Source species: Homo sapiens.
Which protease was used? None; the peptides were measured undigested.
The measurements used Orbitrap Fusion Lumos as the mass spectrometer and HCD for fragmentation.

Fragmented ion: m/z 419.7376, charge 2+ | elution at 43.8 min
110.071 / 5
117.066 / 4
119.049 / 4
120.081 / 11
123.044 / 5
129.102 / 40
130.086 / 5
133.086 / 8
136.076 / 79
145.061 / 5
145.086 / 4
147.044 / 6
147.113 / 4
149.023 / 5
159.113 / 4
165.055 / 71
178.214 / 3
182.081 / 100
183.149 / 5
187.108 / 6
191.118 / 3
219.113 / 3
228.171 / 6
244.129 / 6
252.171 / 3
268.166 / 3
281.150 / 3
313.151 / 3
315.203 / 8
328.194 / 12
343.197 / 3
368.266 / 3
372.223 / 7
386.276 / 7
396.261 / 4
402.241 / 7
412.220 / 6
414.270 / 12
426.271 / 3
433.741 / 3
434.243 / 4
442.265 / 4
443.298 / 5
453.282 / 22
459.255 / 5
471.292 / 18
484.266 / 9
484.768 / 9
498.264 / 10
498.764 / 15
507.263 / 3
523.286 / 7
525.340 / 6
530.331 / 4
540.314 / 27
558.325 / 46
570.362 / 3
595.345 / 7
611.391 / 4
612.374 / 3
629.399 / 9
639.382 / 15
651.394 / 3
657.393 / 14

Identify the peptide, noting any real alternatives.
{"SGVKVSVY": 0.99}

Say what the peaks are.
a2 117.07; imm Y 136.08; b2 145.06; int VS-CO 159.11; y1 182.08; int VS 187.11; int VK 228.17; b3 244.13; y2 281.15; int KVS 315.20; b4 372.22; int VKVS 414.27; a5 443.30; b5-H2O 453.28; b5 471.29; a6 530.33; b6-H2O 540.31; b6 558.33; y5 595.35; a7 629.40; b7-H2O 639.38; b7 657.39

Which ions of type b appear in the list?
b2, b3, b4, b5, b6 and b7.

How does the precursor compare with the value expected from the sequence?
The theoretical m/z is 419.7371, which gives an error of +1.2 ppm.